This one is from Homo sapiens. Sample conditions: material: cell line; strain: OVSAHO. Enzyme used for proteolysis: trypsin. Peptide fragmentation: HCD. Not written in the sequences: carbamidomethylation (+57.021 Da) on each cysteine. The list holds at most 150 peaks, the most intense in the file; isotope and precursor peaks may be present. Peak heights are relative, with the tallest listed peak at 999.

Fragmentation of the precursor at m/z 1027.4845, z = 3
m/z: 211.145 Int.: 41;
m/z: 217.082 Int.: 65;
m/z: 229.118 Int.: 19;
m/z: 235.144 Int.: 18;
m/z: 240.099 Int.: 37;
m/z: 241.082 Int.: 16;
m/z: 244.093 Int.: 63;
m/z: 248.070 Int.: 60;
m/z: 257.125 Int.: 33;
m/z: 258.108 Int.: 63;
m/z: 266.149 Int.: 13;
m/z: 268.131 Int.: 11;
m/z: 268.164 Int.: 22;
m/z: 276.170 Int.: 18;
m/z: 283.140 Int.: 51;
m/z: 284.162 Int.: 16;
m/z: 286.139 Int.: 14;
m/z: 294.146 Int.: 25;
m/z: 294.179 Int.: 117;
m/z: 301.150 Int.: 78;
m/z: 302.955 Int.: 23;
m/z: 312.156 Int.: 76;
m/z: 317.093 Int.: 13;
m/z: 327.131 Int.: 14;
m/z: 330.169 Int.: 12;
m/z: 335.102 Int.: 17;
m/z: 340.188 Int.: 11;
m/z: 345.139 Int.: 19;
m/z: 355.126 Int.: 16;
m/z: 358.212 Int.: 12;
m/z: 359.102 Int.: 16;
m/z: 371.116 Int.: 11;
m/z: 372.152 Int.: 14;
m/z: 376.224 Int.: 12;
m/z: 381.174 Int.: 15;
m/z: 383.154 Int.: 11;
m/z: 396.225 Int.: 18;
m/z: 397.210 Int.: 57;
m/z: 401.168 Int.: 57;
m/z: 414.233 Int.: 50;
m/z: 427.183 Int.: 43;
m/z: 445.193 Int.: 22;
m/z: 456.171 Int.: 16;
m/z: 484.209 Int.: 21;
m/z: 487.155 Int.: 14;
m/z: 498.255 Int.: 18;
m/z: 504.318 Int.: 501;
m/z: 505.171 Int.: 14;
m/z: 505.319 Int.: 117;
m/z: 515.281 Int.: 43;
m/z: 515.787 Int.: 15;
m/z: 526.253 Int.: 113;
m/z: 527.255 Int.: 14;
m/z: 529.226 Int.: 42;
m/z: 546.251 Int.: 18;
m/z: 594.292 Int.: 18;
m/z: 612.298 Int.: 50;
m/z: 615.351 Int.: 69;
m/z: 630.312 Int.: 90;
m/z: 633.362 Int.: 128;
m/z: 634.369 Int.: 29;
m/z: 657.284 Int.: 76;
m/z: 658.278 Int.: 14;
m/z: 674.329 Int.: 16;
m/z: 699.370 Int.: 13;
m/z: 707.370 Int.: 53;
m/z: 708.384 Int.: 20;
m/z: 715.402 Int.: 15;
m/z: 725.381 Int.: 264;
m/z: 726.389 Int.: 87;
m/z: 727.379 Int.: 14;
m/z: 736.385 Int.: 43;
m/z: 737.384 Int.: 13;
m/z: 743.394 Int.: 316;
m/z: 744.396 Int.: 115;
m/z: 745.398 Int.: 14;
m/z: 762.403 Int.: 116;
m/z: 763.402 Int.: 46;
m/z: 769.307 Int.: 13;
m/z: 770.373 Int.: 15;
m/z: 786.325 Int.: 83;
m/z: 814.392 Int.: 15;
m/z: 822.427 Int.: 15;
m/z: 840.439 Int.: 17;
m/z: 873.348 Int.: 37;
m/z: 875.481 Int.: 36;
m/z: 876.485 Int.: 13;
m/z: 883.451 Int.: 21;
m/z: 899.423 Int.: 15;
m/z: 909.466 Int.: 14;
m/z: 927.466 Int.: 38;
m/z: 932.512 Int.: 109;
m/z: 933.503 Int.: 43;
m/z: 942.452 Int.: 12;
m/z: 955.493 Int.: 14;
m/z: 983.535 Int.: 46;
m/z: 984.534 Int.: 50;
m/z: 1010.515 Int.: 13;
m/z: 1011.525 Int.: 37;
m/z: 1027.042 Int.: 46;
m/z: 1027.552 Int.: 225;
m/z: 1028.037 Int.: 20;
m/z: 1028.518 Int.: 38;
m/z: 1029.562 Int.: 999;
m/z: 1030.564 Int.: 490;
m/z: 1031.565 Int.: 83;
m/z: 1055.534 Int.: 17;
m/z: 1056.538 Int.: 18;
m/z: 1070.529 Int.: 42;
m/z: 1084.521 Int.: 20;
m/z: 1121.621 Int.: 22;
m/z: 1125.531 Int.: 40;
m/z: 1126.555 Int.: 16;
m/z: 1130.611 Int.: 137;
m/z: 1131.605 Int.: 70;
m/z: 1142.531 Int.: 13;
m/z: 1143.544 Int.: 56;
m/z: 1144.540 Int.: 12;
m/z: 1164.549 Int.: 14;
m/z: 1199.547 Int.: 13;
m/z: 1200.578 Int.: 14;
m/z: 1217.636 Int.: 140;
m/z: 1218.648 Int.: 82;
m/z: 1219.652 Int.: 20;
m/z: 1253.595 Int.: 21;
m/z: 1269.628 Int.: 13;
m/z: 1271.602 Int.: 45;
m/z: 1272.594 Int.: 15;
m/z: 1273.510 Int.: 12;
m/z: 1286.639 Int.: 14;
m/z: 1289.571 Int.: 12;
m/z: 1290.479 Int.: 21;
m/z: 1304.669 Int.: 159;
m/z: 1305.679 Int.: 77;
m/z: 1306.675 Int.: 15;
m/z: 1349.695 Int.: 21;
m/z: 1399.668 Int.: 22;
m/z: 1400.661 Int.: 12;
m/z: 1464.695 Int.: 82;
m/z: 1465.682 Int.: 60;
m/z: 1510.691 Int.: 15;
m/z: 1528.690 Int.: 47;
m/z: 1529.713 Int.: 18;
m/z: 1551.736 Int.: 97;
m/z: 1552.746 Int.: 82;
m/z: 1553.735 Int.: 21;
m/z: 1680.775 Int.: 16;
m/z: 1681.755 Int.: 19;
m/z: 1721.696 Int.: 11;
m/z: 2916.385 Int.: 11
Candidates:
* ESIDGKLPSTDQQESCSSTPGLEEPLFK via the M+1 peak (high)
Formula: C130H207N33O51S
Calculated monoisotopic mass: 3078.4339 Da
Cleavages seen: 22 of 27
Species: Homo sapiens
Fragment ions:
211.15	int. LP
217.08	b2
229.12	int. ID
240.10	int. QE-H2O
244.09	int. DQ
248.07	int. SC
257.13	int. QQ
258.11	int. QE
268.16	int. PGL
276.17	y2-H2O
286.14	int. IDG
294.18	y2
301.15	int. DGK
312.16	b3-H2O
317.09	int. SCS-H2O
327.13	int. TDQ-H2O
330.17	b3
335.10	int. SCS
340.19	int. EPL
345.14	int. TDQ
358.21	int. PLF
372.15	int. DQQ
397.21	int. PGLE
401.17	int. PSTD
414.23	int. IDGK
427.18	b4-H2O
445.19	b4
484.21	b5-H2O
504.32	y4
505.17	int. QESC
505.32	y4 M+1
515.28	y9(2+)
515.79	y9(2+) M+1
526.25	int. PGLEE
527.26	int. PGLEE M+1
529.23	int. PSTDQ
612.30	b6-H2O
615.35	y5-H2O
630.31	b6
633.36	y5
634.37	y5 M+1
657.28	int. PSTDQQ
715.40	a7
725.38	b7-H2O
726.39	b7-H2O M+1
743.39	b7
744.40	b7 M+1
745.40	b7 M+2
762.40	y6
763.40	y6 M+1
822.43	b8-H2O
840.44	b8
875.48	y7
876.49	y7 M+1
909.47	b9-H2O
927.47	b9
932.51	y8
1010.52	b10-H2O
1011.53	b10-H2O M+1
1029.56	y9
1030.56	y9 M+1
1031.57	y9 M+2
1125.53	b11-H2O
1130.61	y10
1131.61	y10 M+1
1143.54	b11
1144.54	b11 M+1
1217.64	y11
1218.65	y11 M+1
1219.65	y11 M+2
1253.60	b12-H2O
1271.60	b12
1286.64	y12-H2O
1304.67	y12
1305.68	y12 M+1
1306.68	y12 M+2
1399.67	b13
1400.66	b13 M+1
1464.70	y13
1510.69	b14-H2O
1528.69	b14
1551.74	y14
1552.75	y14 M+1
1680.78	y15